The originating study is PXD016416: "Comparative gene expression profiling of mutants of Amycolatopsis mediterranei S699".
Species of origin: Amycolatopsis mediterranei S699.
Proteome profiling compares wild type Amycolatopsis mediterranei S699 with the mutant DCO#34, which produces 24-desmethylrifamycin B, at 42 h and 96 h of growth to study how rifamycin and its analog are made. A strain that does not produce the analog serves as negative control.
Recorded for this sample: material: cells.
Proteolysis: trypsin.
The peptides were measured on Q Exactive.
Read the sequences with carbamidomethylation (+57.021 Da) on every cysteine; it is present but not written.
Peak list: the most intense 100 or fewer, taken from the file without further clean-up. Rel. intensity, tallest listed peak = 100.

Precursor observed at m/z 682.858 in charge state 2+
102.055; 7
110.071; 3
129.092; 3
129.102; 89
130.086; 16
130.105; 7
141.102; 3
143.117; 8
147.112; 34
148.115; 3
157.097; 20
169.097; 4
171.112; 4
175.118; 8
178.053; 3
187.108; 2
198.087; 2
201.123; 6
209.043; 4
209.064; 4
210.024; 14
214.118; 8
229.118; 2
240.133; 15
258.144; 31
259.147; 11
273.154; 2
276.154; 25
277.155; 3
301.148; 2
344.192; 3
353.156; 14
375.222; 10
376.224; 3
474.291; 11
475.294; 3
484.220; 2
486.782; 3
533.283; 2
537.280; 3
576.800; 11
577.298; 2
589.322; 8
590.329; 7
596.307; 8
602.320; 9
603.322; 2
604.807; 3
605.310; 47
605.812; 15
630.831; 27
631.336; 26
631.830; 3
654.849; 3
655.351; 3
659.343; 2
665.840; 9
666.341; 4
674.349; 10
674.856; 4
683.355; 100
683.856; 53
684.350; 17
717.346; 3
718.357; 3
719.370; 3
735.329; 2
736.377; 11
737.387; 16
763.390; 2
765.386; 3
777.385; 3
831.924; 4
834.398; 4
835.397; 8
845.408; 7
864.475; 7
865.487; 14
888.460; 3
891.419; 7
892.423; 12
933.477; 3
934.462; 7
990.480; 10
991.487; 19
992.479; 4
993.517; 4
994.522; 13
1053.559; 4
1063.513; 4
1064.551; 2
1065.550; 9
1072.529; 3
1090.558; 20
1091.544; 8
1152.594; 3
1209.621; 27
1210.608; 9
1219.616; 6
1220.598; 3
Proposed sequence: GVGSAEKFDVVEK (prob. 99%)
Formula: C60H97N15O21; Matched intensity: 36%; From protein: Electron transfer flavoprotein alpha subunit (RAM_08405, A0A9R0NT91); Protein positions: 208-220; Species: Amycolatopsis mediterranei; Order not shown by the fragments: G1-V2
Assignments: 102.055 [immonium E], 129.102 [a2], 130.086 [y1-NH3], 130.105 [a2 13C], 147.112 [y1], 148.115 [y1 13C], 157.097 [b2], 201.123 [VE-CO internal], 214.118 [b3], 229.118 [VE internal], 258.144 [y2-H2O], 259.147 [y2-H2O 13C], 273.154 [a4], 276.154 [y2], 277.155 [y2 13C], 301.148 [b4], 375.222 [y3], 376.224 [y3 13C], 474.291 [y4], 475.294 [y4 13C], 589.322 [y5], 596.307 [y11-NH3++], 604.807 [y11++], 674.349 [parent-NH3++], 674.856 [parent-NH3++ 13C], 719.370 [y6-NH3], 736.377 [y6], 864.475 [y7], 891.419 [b9], 990.480 [b10], 993.517 [y8], 1064.551 [y9], 1072.529 [b11-NH3]